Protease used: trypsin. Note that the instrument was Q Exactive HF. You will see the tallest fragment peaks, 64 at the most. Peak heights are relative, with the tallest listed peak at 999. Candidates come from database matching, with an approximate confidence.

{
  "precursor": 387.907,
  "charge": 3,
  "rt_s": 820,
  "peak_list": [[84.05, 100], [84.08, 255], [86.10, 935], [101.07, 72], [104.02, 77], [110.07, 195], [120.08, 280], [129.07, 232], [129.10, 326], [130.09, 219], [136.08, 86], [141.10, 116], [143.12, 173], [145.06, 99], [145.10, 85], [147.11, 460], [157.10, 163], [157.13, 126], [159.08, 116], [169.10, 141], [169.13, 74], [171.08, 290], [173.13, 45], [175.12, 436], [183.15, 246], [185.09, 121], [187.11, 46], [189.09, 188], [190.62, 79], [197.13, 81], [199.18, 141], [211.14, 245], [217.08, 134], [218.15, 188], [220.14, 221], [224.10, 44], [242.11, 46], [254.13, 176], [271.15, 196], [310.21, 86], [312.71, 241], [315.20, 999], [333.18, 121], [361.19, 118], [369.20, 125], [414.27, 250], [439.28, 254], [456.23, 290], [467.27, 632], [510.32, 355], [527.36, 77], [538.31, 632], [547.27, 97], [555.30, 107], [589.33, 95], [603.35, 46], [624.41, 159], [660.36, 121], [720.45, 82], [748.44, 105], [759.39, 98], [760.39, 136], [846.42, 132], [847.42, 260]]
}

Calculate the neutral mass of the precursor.
1160.699 Da. Working: subtract the proton mass 1.00728 from the m/z, then multiply by 3.

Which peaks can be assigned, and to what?
147.11 y1
218.15 y2
315.20 y3
414.27 y4
527.36 y5
624.41 y6
312.71 y6(2+)
271.15 b2
467.27 b4
538.31 b5
748.44 b7
129.10 y1-H2O
130.09 y1-NH3
254.13 b2-NH3
439.28 a4
510.32 a5
720.45 a7
141.10 AP-CO internal
169.10 AP internal
169.13 PV-CO internal
183.15 PL-CO internal
197.13 PV internal
211.14 PL internal
310.21 PLV internal
84.08 immonium K-NH3
86.10 immonium L/I

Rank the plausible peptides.
NRPVAPLVPAK (almost certain, 99%)